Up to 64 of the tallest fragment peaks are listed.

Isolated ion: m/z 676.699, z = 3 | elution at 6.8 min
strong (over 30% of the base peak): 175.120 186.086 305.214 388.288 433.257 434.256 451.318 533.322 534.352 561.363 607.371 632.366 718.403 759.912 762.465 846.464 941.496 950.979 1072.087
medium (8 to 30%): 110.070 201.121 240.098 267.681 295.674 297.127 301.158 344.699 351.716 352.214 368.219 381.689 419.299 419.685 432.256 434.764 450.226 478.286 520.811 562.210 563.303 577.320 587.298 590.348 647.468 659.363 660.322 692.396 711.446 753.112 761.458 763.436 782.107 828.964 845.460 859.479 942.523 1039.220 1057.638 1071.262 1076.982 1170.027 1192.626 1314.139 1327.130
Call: (tmtpro)-EVGQQLQDDLM(ox)K(tmtpro) (confident)
Formula: C74[13C]14H148N18[15N]4O29S | Calculated mass: 2027.0854 Da | Explained intensity: 29% | Backbone bonds with an ion: 8 of 11 | Observed mass: 2027.075 Da
Fragment matches: {"434.256": "b1", "718.403": "b4", "846.464": "b5", "941.496": "y5", "451.318": "y1", "305.214": "cleaved tag", "533.322": "b2", "762.465": "y4-CH4SO", "534.352": "y2-CH4SO", "711.446": "y3", "590.348": "b3", "942.523": "b6-NH3"}

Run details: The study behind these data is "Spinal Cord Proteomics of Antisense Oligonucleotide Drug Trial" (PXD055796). Sampled organism(s): Homo sapiens. Sample details: run type: fraction series; material: spinal cord tissue; extract: high-pH reversed-phase peptide fraction; fraction: 60. Proteins were cut into peptides with trypsin. Instrument = Orbitrap Astral; fragmentation = HCD.